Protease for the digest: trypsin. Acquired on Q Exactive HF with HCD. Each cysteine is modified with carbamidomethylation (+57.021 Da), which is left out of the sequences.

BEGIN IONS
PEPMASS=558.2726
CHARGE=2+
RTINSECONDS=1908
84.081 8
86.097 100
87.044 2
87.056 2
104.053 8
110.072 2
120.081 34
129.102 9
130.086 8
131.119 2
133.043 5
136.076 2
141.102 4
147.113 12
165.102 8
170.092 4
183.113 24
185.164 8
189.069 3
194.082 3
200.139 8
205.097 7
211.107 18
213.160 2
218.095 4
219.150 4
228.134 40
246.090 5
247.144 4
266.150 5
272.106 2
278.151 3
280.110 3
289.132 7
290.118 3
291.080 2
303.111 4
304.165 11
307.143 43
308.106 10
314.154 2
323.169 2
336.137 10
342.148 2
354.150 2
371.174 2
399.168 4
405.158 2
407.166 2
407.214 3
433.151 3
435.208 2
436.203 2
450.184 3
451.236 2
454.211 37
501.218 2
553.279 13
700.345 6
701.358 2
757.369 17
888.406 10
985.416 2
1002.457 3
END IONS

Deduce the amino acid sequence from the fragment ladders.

The neutral mass of the precursor (m/z 558.2726, 2+) is 1114.531 Da.

For the y series, read from the C-terminus and start from water plus a proton (19.018):
y1 147.113: +128.095 = K
y2 307.143: +160.030 = C(+57.02)
y3 454.211: +147.068 = F
y4 553.279: +99.068 = V
y5 700.345: +147.066 = F
y6 757.369: +57.024 = G
y7 888.406: +131.037 = M
y8 1002.457: +114.051 = N
The last y ion falls 113.08 short of MH+, which corresponds to L/I

For the matched peptide, LNMGFVFCK, the calculated mass is 1114.530 Da. The mass differences alone cannot distinguish L from I.

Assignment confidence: 99%
Labelled peaks:
mz,ion
84.081,K-NH3 immonium
86.097,L/I immonium
87.056,N immonium
104.053,M immonium
120.081,F immonium
129.102,y1-H2O
130.086,y1-NH3
133.043,C(cam) immonium
147.113,y1
189.069,internal MG
200.139,a2
205.097,internal GF
211.107,b2-NH3
218.095,internal NM-CO
219.150,internal FV-CO
228.134,b2
246.090,internal NM
247.144,internal FV
280.110,internal FC-CO
289.132,y2-H2O
290.118,y2-NH3
303.111,internal NMG
304.165,internal GFV
307.143,y2
308.106,internal FC
336.137,internal MGF
342.148,b3-NH3
399.168,b4-NH3
435.208,internal MGFV
436.203,y3-H2O
451.236,internal GFVF
454.211,y3
553.279,y4
700.345,y5
757.369,y6
888.406,y7
1002.457,y8